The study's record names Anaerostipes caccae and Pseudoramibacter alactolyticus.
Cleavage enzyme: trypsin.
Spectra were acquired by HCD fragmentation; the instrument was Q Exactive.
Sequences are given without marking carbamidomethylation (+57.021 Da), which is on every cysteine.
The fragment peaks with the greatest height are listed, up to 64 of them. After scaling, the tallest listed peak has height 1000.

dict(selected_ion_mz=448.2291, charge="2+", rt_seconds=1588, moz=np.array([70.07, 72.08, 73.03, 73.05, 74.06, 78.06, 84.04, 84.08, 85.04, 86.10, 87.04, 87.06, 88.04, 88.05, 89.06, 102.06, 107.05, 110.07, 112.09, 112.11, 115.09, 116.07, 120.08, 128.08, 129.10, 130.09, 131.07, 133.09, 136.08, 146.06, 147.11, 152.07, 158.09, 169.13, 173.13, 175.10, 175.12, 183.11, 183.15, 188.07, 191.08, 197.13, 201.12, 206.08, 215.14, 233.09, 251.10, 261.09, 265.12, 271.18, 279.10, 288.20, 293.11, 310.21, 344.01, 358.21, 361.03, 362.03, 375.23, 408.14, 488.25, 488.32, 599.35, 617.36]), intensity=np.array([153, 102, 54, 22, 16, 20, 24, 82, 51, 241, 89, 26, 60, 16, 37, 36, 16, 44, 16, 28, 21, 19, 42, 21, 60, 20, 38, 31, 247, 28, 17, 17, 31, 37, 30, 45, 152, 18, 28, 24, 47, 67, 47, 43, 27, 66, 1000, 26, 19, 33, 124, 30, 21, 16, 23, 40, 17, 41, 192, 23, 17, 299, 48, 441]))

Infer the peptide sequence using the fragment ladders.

The 2+ precursor ion, m/z 448.2291, has neutral mass 894.444 Da.

y series, C-terminal residue first, counted from water plus a proton (19.018):
y1 175.12: +156.10 = R
y2 288.20: +113.08 = L/I
y3 375.23: +87.03 = S
y4 488.32: +113.09 = L/I
y5 617.36: +129.04 = E
Last y -> MH+ (whole peptide): 278.09 = a gap consistent with D + Y, or F + M, or M + M(+15.99)

The b series is read from the N-terminus and starts from a proton (1.007):
b2 279.10: +278.09 = a gap consistent with D + Y, or F + M, or M + M(+15.99)
b3 408.14: +129.04 = E

The steps fix <278.09>ELSLR, where a mass stands for residues that they leave open. L = Leu or Ile.

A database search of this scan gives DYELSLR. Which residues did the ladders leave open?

DY accounts for the 278.09 gap (calc. 278.090).
Calculated mass 894.445 Da; observed 894.444 Da.

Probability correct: 99%
Fragment annotation:
175.12,y1 +R
288.20,y2 +L
375.23,y3 +S
488.32,y4 +L
617.36,y5 +E
279.10,b2 +DY
408.14,b3 +E
158.09,y1-NH3
271.18,y2-NH3
358.21,y3-NH3
599.35,y5-H2O
261.09,b2-H2O
88.04,a1
251.10,a2
173.13,internal LS-CO
183.11,internal LS-H2O
201.12,internal LS
265.12,internal YE-CO
293.11,internal YE
84.04,imm(E-H2O)
86.10,imm(L/I)
102.06,imm(E)
112.09,imm(R-NH3)
136.08,imm(Y)